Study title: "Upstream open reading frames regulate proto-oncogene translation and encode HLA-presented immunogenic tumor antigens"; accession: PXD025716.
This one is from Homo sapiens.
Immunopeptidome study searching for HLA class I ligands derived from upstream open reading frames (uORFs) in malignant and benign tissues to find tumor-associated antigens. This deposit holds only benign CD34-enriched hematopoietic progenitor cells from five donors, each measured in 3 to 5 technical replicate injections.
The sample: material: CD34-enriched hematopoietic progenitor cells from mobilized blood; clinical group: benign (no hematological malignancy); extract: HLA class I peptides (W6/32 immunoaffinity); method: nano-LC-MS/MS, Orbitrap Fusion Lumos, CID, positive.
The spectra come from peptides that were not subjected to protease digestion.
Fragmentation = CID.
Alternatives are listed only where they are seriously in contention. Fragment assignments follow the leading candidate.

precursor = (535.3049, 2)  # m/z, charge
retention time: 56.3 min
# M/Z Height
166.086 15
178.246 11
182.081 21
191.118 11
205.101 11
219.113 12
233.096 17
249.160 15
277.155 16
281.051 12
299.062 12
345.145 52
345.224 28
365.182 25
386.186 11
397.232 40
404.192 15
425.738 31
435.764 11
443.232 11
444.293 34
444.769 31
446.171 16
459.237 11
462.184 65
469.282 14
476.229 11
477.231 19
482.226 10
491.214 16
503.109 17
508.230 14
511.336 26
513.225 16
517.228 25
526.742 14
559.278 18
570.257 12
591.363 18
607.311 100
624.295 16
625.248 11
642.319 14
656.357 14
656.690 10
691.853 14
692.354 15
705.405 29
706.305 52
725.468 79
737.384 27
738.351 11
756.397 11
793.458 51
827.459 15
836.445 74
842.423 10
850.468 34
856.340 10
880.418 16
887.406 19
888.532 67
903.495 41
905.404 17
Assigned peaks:
m/z 182.081: y1
m/z 191.118: b4-NH3++
m/z 345.145: y2
m/z 435.764: b8-H2O++
m/z 444.769: b8++
m/z 511.336: b5
m/z 559.278: y4
m/z 725.468: b7
m/z 888.532: b8
Interpretation: ARVAITIYY - fairly confident
PTMs: none
Formula: C51H80N12O13
Monoisotopic mass: 1068.5968 Da
Mass error: -1.4 ppm
Matched intensity: 21%
Cleavages seen: 3 of 8
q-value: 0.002
Precursor neutral mass: 1068.595 Da
Looks chimeric with: TMMNFVRAV, charge 2, m/z 534.77; its peaks: b2 233.096, y3 345.224, y4 444.293, y5 591.363, b5 625.248, y6 705.405, y7 836.445, b7 880.418